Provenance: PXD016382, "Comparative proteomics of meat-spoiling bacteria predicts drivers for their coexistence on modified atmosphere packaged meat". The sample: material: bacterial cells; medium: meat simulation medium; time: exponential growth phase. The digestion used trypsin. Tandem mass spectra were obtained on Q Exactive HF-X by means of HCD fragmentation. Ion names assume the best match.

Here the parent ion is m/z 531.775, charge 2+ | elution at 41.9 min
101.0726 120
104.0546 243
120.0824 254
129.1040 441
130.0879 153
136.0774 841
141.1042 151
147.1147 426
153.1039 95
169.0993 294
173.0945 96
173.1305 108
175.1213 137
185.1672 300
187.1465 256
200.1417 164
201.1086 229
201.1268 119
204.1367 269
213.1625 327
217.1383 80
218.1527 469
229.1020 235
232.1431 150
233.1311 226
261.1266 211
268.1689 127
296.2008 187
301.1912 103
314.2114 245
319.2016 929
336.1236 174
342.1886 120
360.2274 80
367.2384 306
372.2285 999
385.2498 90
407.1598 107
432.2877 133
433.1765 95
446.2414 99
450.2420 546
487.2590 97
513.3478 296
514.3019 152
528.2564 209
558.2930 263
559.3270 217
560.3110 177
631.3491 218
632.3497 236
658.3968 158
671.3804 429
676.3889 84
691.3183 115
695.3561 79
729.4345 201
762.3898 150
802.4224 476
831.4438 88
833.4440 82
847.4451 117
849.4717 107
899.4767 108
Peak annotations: 147.1147 y1, 204.1367 y2, 372.2285 y4, 487.2590 y5, 558.2930 y6, 671.3804 y7, 802.4224 y8, 899.4767 y9, 450.2420 y9^2+, 261.1266 b2, 691.3183 b6, 129.1040 y1-18, 130.0879 y1-17, 233.1311 a2, 342.1886 internal-PML, 528.2564 internal-PMLAD, 104.0546 immonium M, 136.0774 immonium Y
Potential peptides:
1. YPMLADPAGK	99%
Chemical formula: C48H75N11O14S; Explained intensity: 42%; Backbone bonds with an ion: 8 of 9; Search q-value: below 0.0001; Order not fixed by the main ion series: P7-A8